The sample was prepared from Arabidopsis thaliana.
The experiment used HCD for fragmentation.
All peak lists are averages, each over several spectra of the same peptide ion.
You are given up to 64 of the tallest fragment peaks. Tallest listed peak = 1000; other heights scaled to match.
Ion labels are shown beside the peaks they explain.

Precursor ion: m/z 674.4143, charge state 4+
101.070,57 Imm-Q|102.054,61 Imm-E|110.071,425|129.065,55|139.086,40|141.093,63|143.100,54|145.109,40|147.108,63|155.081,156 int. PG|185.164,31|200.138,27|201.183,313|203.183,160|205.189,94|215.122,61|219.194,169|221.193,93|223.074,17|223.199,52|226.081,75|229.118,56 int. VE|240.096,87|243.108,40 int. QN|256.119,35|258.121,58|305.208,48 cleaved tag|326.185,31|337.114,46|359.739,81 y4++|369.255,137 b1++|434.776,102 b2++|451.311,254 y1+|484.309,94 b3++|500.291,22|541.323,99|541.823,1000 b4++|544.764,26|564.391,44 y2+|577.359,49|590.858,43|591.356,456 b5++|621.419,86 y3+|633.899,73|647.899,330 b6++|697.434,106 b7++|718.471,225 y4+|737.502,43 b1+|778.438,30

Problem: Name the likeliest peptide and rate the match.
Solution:
1. [iTRAQ8plex]-K[iTRAQ8plex]MVDVLVEQNIVPGIK[iTRAQ8plex] (high)

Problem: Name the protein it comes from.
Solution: Fructose-bisphosphate aldolase 1, chloroplastic (FBA1, Q9SJU4), residues 132 to 147; it is shared, with other genes numbering 1.

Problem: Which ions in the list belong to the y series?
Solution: y1, y2, y3 and y4.

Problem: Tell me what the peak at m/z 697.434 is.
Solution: The ion b7++ accounts for m/z 697.434: the first 7 residues (KMVDVLV), charge 2+.